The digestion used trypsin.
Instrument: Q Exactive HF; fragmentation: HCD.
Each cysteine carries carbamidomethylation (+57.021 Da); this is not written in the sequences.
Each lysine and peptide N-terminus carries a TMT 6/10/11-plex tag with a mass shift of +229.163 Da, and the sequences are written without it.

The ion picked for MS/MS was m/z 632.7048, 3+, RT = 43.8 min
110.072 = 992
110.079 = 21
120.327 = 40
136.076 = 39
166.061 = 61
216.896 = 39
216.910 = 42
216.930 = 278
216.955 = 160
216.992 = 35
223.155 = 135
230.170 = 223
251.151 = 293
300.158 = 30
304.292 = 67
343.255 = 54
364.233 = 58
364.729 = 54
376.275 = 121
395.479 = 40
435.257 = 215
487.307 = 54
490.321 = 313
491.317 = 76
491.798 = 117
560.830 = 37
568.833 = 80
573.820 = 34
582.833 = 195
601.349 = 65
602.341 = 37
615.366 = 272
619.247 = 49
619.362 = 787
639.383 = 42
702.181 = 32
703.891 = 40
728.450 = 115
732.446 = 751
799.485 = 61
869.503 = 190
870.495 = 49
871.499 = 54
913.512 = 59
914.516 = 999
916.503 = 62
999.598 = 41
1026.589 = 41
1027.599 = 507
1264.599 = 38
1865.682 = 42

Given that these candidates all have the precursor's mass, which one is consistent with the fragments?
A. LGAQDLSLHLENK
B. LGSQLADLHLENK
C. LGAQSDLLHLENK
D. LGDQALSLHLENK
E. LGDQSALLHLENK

B, that is, LGSQLADLHLENK.

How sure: 99%
Fragment annotation: 376.275: y1, 490.321: y2, 619.362: y3, 732.446: y4, 869.503: y5, 435.257: y5^2+, 491.798: y6^2+, 343.255: b1, 487.307: b3, 615.366: b4, 728.450: b5, 799.485: b6, 914.516: b7, 1027.599: b8, 582.833: b9^2+, 639.383: b10^2+, 703.891: b11^2+, 601.349: y3-H2O, 602.341: y3-NH3, 573.820: b9-H2O^2+, 999.598: a8, 223.155: int. LH-CO, 251.151: int. LH, 300.158: int. LAD, 364.233: int. LHL, 110.072: imm(H), 230.170: tag ion